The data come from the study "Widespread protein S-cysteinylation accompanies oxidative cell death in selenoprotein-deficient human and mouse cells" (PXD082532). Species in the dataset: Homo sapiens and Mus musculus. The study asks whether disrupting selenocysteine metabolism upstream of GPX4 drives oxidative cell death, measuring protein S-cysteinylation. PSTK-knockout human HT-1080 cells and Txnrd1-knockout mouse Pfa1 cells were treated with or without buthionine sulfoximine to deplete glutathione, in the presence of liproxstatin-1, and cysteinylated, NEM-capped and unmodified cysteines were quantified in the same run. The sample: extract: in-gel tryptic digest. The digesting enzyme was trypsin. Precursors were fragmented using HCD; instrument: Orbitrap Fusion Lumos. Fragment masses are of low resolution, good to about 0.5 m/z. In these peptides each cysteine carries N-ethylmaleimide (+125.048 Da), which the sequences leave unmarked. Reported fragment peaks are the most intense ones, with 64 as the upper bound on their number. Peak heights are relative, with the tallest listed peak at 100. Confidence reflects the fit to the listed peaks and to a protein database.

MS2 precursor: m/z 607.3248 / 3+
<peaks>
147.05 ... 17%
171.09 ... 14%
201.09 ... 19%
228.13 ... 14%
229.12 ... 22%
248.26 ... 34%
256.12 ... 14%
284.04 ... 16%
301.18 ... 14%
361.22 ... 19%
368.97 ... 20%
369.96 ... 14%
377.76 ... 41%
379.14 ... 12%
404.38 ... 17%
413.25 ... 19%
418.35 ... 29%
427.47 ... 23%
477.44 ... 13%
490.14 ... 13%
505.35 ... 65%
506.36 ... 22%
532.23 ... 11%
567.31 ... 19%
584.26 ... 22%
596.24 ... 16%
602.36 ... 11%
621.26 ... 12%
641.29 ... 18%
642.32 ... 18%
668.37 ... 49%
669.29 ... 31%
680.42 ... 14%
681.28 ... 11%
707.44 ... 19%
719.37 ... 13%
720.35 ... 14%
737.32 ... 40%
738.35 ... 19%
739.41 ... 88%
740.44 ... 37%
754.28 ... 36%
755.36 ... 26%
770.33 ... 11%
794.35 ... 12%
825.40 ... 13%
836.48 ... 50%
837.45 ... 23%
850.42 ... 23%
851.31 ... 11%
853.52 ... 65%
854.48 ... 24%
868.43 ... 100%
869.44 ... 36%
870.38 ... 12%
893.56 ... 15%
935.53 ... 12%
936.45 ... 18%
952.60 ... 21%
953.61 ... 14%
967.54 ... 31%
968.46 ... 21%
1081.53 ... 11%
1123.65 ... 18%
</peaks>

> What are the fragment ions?
147.05: y1
171.09: b1
248.26: y2
256.12: a2
361.22: y3
377.76: b6²⁺
418.35: y4
427.47: b7²⁺
505.35: y5
506.36: y5 M+1
567.31: b4-NH3
584.26: b4
668.37: y6
680.42: b5-NH3
739.41: y7
740.44: y7 M+1
754.28: b6
825.40: y15²⁺ or a7
836.48: b7-NH3
850.42: y8-H2O
851.31: y8-H2O M+1
853.52: b7
854.48: b7 M+1
868.43: y8
869.44: y8 M+1
952.60: b8
953.61: b8 M+1
967.54: y9
968.46: y9 M+1
1081.53: b9
1123.65: y11

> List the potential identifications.
  (ac)-QLYHLGVVEAYSGLTK: 90%

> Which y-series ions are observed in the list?
y1, y2, y3, y4, y5, y6, y7, y8, y9 and y11.

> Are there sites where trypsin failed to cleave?
Count: 0.

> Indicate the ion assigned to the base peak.
The m/z 868.43 peak is y8, meaning the last 8 residues (EAYSGLTK), charge 1+.